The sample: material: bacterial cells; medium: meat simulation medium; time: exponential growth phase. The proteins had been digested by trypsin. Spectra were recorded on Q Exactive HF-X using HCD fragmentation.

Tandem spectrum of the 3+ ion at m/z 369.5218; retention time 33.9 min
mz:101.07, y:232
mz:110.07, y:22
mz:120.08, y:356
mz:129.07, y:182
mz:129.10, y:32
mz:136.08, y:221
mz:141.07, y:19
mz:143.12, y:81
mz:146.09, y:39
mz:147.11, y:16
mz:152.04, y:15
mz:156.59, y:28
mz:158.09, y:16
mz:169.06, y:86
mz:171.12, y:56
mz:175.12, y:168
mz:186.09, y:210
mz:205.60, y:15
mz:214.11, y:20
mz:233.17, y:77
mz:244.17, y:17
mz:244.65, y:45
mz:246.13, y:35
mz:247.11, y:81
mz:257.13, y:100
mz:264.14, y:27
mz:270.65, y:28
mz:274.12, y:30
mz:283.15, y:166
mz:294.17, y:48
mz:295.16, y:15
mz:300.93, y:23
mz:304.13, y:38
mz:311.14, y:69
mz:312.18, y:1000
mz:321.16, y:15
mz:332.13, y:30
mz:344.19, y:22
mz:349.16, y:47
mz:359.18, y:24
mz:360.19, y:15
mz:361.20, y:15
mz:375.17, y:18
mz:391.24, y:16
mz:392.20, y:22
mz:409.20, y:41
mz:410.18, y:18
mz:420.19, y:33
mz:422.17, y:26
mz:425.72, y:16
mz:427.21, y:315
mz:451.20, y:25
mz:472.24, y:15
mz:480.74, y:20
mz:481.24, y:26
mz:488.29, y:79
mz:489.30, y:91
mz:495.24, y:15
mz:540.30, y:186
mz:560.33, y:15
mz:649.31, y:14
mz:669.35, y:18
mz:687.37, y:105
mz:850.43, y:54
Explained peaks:
a2: 101.07
immonium H: 110.07
immonium F: 120.08
b2: 129.07
immonium Y: 136.08
y2^2+: 156.59
y1-NH3: 158.09
y1: 175.12
internal-GQ: 186.09
y3-NH3^2+: 205.60
y3^2+: 214.11
b3: 257.13
y4^2+: 270.65
internal-YF-CO: 283.15
y2-H2O: 294.17
y2-NH3: 295.16
internal-YF: 311.14
y2: 312.18
y5^2+: 344.19
internal-GQY: 349.16
a4: 392.20
y3-H2O: 409.20
y3-NH3: 410.18
b4: 420.19
y6^2+: 425.72
y3: 427.21
y7-NH3^2+: 481.24
y4: 540.30
y5: 687.37
y6: 850.43
Likeliest peptide: AGQYFIN(+0.98)HR
Assignment confidence: high
Mods: deamidation on N7
Chemical formula: C50H71N15O14
Precursor error: +11.8 ppm
Bonds covered: 7 of 8
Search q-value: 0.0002